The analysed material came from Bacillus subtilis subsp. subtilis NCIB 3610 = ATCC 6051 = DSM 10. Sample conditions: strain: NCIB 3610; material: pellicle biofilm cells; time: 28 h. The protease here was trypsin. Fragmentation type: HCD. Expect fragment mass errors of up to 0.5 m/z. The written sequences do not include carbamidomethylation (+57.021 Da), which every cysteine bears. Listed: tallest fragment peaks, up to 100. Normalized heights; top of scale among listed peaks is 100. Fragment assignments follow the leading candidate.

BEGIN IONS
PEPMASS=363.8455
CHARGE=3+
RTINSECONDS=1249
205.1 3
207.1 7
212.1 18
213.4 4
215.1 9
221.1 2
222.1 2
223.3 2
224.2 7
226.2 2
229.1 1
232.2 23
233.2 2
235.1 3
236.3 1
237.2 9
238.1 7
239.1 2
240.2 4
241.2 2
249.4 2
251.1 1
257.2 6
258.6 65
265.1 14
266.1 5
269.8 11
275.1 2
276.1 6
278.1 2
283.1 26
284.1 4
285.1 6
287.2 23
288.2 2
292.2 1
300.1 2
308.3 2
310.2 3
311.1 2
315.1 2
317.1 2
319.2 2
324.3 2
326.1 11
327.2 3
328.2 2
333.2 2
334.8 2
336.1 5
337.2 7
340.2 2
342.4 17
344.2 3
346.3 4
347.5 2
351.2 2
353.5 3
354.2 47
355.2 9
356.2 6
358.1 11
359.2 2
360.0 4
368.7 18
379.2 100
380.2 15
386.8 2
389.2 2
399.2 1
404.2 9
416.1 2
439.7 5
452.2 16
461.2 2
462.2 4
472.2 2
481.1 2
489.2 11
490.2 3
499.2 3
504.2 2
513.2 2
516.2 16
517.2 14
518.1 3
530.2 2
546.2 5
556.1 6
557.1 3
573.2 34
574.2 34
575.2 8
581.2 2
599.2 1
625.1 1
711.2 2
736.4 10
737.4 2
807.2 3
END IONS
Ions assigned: y2 = 232.2, y3 = 379.2, y4 = 516.2, y5 = 573.2, y5^2+ = 287.2, y6 = 736.4, y6^2+ = 368.7, y7^2+ = 404.2, y8^2+ = 439.7, b2 = 212.1, b3 = 283.1, b4 = 354.2, y2-NH3 = 215.1, b3-H2O = 265.1, a4 = 326.1, p-H2O^3+ = 358.1, b4 isotope = 355.2, y3 isotope = 380.2, y6 isotope = 737.4
Peptide matches: {"QT[Dehydrated]AAYGHFGR": 0.85}
PTMs: dehydration on T2
Intensity explained: 51%
Bonds covered: 7 of 9
Species: Bacillus subtilis